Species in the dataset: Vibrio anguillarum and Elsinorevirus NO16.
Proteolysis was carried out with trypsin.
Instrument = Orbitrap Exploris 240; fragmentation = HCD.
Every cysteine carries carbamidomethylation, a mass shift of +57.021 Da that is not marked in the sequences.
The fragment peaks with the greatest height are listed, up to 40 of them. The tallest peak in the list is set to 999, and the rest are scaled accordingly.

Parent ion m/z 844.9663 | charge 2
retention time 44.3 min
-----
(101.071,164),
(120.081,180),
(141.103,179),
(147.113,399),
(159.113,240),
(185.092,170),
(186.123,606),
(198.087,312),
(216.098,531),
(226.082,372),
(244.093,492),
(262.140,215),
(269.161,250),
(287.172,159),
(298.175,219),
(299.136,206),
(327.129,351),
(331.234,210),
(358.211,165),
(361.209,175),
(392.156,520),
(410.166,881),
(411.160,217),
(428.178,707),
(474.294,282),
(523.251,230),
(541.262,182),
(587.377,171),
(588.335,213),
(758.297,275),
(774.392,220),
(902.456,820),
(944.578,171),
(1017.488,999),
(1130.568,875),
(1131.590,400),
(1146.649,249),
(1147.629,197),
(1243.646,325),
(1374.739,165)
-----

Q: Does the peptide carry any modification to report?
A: No modification to report.

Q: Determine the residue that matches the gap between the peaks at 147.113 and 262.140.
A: The gap amounts to 115.027; the matching residue is aspartate (D) at residue mass 115.027.

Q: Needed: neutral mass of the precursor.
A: Using (m/z − 1.00728) × 2, the mass is 1687.918 Da.

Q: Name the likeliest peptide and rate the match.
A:
#1 AGSVDLDSPFILLVDK (prob. 0.90)

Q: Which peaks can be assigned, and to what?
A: 147.113 y1, 262.140 y2, 361.209 y3, 474.294 y4, 587.377 y5, 944.578 y8, 1146.649 y10, 216.098 b3, 198.087 b3-H2O, 101.071 a2, 358.211 internal-PFI, 120.081 imm(F)
Looks chimeric with: ENTTIIDGAGEEQAIK [z=2] - 244.093 b2, 331.234 y3, 588.335 y5, 902.456 y9, 1017.488 y10, 1130.568 y11